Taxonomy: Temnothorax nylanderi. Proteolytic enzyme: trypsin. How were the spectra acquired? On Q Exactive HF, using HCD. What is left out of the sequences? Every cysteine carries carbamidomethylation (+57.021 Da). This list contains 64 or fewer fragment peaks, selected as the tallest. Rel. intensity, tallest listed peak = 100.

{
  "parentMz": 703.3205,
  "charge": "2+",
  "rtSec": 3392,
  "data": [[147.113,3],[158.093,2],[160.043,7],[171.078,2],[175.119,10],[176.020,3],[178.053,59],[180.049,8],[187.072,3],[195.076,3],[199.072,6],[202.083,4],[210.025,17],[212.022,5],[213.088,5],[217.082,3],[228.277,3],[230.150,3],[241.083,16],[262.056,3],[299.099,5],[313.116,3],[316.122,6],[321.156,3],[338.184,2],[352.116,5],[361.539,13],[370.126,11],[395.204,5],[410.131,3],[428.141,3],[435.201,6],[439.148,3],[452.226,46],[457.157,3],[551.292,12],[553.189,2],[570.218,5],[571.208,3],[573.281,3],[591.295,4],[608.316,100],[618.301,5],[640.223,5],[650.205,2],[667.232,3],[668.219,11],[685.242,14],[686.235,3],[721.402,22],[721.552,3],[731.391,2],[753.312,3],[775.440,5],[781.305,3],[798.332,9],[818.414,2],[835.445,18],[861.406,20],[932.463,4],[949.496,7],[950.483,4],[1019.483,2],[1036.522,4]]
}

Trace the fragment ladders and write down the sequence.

The precursor sits at m/z 703.3205 with charge 2+, so the neutral mass is 1404.626 Da.

For the y series, read from the C-terminus and start from water plus a proton (19.018):
y1 175.119: +156.101 = R
y2 338.184: +163.065 = Y
y3 395.204: +57.020 = G
y4 452.226: +57.022 = G
y5 551.292: +99.066 = V
y6 608.316: +57.024 = G
y7 721.402: +113.086 = L/I
y8 835.445: +114.043 = N
y9 949.496: +114.051 = N
y10 1036.522: +87.026 = S
Difference between MH+ and the last y ion: 369.11 = residues left unassigned

Reading from the N-terminal end, the b series starts at a proton (1.007):
b? 241.083: +240.076 = residues left unassigned
b? 370.126: +129.043 = E
b? 457.157: +87.031 = S
b? 571.208: +114.051 = N
b? 685.242: +114.034 = N
b? 798.332: +113.090 = L/I

These steps get as far as [gap 240.076]ESNNLGVGGYR, leaving the gaps open. I and L are not distinguished.

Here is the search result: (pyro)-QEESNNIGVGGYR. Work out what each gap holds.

(pyro)-QE accounts for the 240.076 gap (calc. 240.075).
Peptide mass: 1404.627 Da (calculated).

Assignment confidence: near certain
Peaks accounted for: y1-NH3 158.093, y1 175.119, internal ES-H2O 199.072, internal SN 202.083, a2 213.088, internal ES 217.082, b2 241.083, y2-NH3 321.156, y2 338.184, b3-H2O 352.116, b3 370.126, y3 395.204, y4-NH3 435.201, b4-H2O 439.148, y4 452.226, b4 457.157, y5 551.292, b5-H2O 553.189, b5 571.208, y6-NH3 591.295, y6 608.316, b6-H2O 667.232, b6-NH3 668.219, b6 685.242, y7 721.402, b7-NH3 781.305, b7 798.332, y8-NH3 818.414, y8 835.445, y9-NH3 932.463, y9 949.496, y10-NH3 1019.483, y10 1036.522